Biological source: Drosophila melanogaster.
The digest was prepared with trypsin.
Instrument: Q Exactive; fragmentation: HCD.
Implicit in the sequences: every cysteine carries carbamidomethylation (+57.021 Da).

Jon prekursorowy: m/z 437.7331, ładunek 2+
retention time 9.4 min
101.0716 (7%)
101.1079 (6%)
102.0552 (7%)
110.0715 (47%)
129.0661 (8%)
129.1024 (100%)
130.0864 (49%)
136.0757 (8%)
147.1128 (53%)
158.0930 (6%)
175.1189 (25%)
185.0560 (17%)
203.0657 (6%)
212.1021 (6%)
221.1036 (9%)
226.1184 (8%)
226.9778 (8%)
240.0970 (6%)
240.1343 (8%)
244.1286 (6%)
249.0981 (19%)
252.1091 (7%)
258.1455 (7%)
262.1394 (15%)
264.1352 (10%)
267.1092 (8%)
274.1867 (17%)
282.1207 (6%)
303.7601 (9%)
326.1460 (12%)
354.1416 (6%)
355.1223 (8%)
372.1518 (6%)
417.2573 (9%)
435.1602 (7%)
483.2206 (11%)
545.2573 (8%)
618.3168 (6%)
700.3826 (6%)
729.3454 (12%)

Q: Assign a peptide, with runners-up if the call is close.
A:
  KQENLDK - fairly confident

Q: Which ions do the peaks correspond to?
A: y1-H2O+ (129.1024), y1+ (147.1128), y1-NH3+ (130.0864), y2+ (262.1394), y6-NH3+ (729.3454), b4-NH3+ (483.2206), b2-NH3+ (240.1343), imm E (102.0552), imm Q (101.0716), y2-H2O+ (244.1286), a1+ (101.1079), int. QEN (372.1518), int. QEN-H2O (354.1416), y5+ (618.3168)

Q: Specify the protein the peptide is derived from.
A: FI04487p (Kyat, Q8SXC2), residues 435 to 441.

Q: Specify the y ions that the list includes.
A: y1, y2 and y5.